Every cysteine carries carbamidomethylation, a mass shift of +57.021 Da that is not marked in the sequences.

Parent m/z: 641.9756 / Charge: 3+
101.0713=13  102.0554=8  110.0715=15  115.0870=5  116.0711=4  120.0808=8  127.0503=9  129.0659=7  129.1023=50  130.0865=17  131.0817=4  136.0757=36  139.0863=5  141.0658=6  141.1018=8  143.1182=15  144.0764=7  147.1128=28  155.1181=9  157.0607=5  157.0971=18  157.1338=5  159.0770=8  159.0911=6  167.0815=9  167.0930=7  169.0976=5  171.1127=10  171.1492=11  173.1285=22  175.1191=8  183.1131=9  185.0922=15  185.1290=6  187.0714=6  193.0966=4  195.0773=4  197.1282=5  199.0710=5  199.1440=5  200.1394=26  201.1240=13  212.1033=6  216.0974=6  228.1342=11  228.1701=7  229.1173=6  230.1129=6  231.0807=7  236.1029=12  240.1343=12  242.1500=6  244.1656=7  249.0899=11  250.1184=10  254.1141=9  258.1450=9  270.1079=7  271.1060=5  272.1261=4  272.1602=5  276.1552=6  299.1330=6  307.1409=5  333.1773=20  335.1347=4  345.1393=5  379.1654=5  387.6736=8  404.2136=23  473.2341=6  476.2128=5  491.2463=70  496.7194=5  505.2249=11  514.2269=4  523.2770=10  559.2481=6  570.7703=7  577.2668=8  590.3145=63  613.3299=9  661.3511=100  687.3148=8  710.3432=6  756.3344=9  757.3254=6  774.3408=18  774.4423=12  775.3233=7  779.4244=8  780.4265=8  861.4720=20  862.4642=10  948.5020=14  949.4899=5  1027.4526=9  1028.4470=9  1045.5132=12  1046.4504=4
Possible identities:
1. GNIM[+15.9949]MTQSPSSLAVSAGEK (0.55)
2. GNIMM[+15.9949]TQSPSSLAVSAGEK (0.45)
Too few site-determining ions to place the modification firmly.
Observed mass: 1922.905 Da
Marked peaks for the first candidate:
y_7: 661.3511
y_5: 491.2463
y_6: 590.3145
y_1-18: 129.1023
y_1: 147.1128
y_4: 404.2136
y_9: 861.4720
y_3: 333.1773
y_1-17: 130.0865
y_10: 948.5020
Imm-Q: 101.0713
y_8: 774.4423
y_11^2: 523.2770
y_2-18: 258.1450
internal SPS-18: 254.1141
Imm-E: 102.0554
y_3^2: 167.0930
a_2: 144.0764
internal SAG: 216.0974
y_2: 276.1552
y_5-18: 473.2341
internal SAGE: 345.1393
internal SLA: 272.1602
internal SPS: 272.1261

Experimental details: Digest: trypsin. Instrument: Q Exactive HF, HCD.